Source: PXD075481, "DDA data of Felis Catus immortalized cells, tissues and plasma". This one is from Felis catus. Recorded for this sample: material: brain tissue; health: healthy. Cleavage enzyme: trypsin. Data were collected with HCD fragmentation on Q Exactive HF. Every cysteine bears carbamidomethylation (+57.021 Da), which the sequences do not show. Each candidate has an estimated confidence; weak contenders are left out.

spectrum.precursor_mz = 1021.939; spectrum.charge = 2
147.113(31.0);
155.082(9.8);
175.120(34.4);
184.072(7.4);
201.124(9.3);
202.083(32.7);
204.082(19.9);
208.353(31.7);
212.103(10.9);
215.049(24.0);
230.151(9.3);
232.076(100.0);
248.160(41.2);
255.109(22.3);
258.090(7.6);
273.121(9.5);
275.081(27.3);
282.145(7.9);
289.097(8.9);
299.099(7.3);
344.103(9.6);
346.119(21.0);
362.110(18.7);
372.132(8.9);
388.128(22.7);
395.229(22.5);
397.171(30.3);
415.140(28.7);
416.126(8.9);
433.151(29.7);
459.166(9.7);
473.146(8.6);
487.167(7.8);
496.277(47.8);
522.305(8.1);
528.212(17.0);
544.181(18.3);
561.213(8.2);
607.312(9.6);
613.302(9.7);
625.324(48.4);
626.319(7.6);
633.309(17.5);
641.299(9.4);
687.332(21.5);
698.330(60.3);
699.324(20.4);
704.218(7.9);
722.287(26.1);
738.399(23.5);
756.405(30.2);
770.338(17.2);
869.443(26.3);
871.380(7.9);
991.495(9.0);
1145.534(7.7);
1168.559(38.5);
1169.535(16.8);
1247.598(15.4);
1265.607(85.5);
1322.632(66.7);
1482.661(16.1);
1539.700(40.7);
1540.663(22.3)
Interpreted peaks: {"b2+": 232.076, "y11+": 1265.607, "y12+": 1322.632, "y5+": 625.324, "y4+": 496.277, "y2+": 248.160, "y14+": 1539.700, "y10+": 1168.559, "internal-NS": 202.083, "y1+": 147.113, "internal-PPSD": 397.171, "b4+": 433.151, "b4-H2O+": 415.140, "internal-CN": 275.081, "y7+": 869.443, "y6+": 738.399, "y3+": 395.229, "internal-NSA-H2O": 255.109, "b3+": 346.119, "a2+": 204.082, "b6-NH3+": 544.181, "y11++": 633.309, "y14++": 770.338, "internal-PPSDM": 528.212, "y13+": 1482.661, "y11-H2O+": 1247.598, "internal-GP": 155.082, "y5-H2O+": 607.312, "internal-NSA": 273.121, "internal-PPSDMI": 641.299, "y2-H2O+": 230.151, "internal-GCGP": 372.132, "b4-NH3+": 416.126, "internal-AGC": 289.097, "b6+": 561.213, "internal-PPS": 282.145, "b7-NH3+": 704.218, "b5-NH3+": 487.167, "internal-NS-H2O": 184.072}
Sequences that fit: {"ACNSAGCGPPSDMIETFTK": "99%"}
PTMs: only the fixed ones | Formula: C83H131N23O31S3 | Monoisotopic mass: 2041.8543 Da | Cleavages seen: 15 of 18 | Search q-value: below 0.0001 | Taxon: Felis catus | Order not shown by the fragments: A1-C2, P10-D12